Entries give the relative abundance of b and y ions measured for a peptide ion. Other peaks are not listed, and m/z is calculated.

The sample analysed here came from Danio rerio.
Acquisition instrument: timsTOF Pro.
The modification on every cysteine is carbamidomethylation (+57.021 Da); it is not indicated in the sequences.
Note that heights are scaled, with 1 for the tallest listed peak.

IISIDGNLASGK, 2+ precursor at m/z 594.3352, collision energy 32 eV
[
227.1754, 0.449 <b2>
291.1663, 0.582 <y3>
314.2074, 1.000 <b3>
362.2034, 0.296 <y4>
475.2875, 0.428 <y5>
589.3304, 0.224 <y6>
646.3519, 0.377 <y7>
761.3788, 0.449 <y8>
826.4669, 0.286 <b8>
874.4629, 0.418 <y9>
961.4949, 0.735 <y10>
1074.5790, 0.194 <y11>
]

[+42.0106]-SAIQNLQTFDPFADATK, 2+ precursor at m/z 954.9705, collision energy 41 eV
[
201.0870, 0.562 <b2>
314.1711, 1.000 <b3>
319.1976, 0.123 <y3>
434.2245, 0.343 <y4>
442.2296, 0.740 <b4>
505.2617, 0.329 <y5>
556.2725, 0.151 <b5>
652.3301, 0.123 <y6>
669.3566, 0.466 <b6>
749.3828, 0.808 <y7>
797.4152, 0.562 <b7>
864.4098, 0.479 <y8>
898.4629, 0.315 <b8>
1011.4782, 0.123 <y9>
1112.5259, 0.123 <y10>
1240.5845, 0.521 <y11>
1353.6685, 0.507 <y12>
]

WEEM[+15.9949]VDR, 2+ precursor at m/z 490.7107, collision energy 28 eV
[
290.1459, 0.432 <y2>
316.1292, 0.230 <b2>
389.2143, 0.871 <y3>
445.1718, 0.173 <b3>
536.2497, 0.273 <y4>
592.2072, 0.166 <b4>
665.2923, 1.000 <y5>
794.3349, 0.281 <y6>
806.3026, 0.252 <b6>
]

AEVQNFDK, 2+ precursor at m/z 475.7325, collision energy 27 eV
[
201.0870, 0.158 <b2>
262.1397, 0.362 <y2>
409.2082, 0.395 <y3>
523.2511, 0.671 <y4>
542.2569, 0.138 <b5>
651.3097, 0.776 <y5>
750.3781, 1.000 <y6>
879.4207, 0.349 <y7>
]

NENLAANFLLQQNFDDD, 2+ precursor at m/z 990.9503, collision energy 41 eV
[
244.0928, 0.635 <b2>
249.0717, 0.531 <y2>
358.1357, 0.792 <b3>
364.0987, 0.250 <y3>
471.2198, 0.896 <b4>
511.1671, 0.604 <y4>
542.2569, 0.635 <b5>
613.2940, 0.375 <b6>
625.2100, 1.000 <y5>
727.3369, 0.135 <b7>
753.2686, 0.729 <y6>
874.4053, 0.396 <b8>
881.3271, 0.594 <y7>
987.4894, 0.344 <b9>
994.4113, 0.229 <y8>
1100.5735, 0.344 <b10>
1107.4952, 0.094 <y9>
1228.6321, 0.146 <b11>
1254.5637, 0.104 <y10>
1439.6438, 0.469 <y12>
]

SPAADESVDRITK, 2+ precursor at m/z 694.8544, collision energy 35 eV
[
185.0921, 0.109 <b2>
248.1605, 0.315 <y2>
256.1292, 0.883 <b3>
327.1663, 0.815 <b4>
361.2445, 0.096 <y3>
442.1932, 0.369 <b5>
517.3456, 0.457 <y4>
571.2358, 0.213 <b6>
632.3726, 0.398 <y5>
658.2679, 0.069 <b7>
731.4410, 0.311 <y6>
757.3363, 0.041 <b8>
818.4730, 0.707 <y7>
872.3632, 0.098 <b9>
947.5156, 0.589 <y8>
1028.4644, 0.078 <b10>
1062.5426, 0.931 <y9>
1133.5797, 1.000 <y10>
1141.5483, 0.032 <b11>
1204.6168, 0.613 <y11>
1242.5961, 0.107 <b12>
1301.6696, 0.051 <y12>
]

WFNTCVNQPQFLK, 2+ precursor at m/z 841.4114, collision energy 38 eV
[
260.1969, 0.658 <y2>
334.1550, 0.684 <b2>
407.2653, 0.671 <y3>
448.1979, 1.000 <b3>
535.3239, 0.316 <y4>
549.2456, 0.276 <b4>
632.3766, 0.645 <y5>
709.2762, 0.145 <b5>
760.4352, 0.934 <y6>
874.4781, 0.355 <y7>
922.3876, 0.474 <b7>
973.5466, 0.579 <y8>
1050.4462, 0.382 <b8>
1133.5771, 0.382 <y9>
1234.6249, 0.460 <y10>
1348.6678, 0.526 <y11>
]

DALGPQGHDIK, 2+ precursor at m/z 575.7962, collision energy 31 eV
[
260.1969, 0.417 <y2>
569.3042, 1.000 <y5>
697.3628, 0.562 <y6>
794.4155, 0.208 <y7>
851.4370, 0.646 <y8>
891.3955, 0.417 <b9>
964.5211, 0.188 <y9>
1004.4796, 0.604 <b10>
]

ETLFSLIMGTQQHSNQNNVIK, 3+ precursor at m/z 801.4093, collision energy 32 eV
[
458.7460, 0.333 <y8++>
491.2500, 0.174 <b4>
527.2755, 0.304 <y9++>
578.2820, 0.812 <b5>
587.3511, 0.130 <y5>
655.3340, 0.304 <y11++>
691.3661, 0.362 <b6>
734.3686, 0.739 <y13++>
787.3876, 1.000 <b14++>
799.8888, 0.594 <y14++>
804.4502, 0.275 <b7>
844.4091, 0.565 <b15++>
856.4308, 0.841 <y15++>
912.9729, 0.464 <y16++>
916.4847, 0.333 <y8>
956.4889, 0.739 <y17++>
1030.0231, 0.638 <y18++>
1053.5436, 0.507 <y9>
1086.5652, 0.957 <y19++>
1349.6770, 0.391 <b12>
]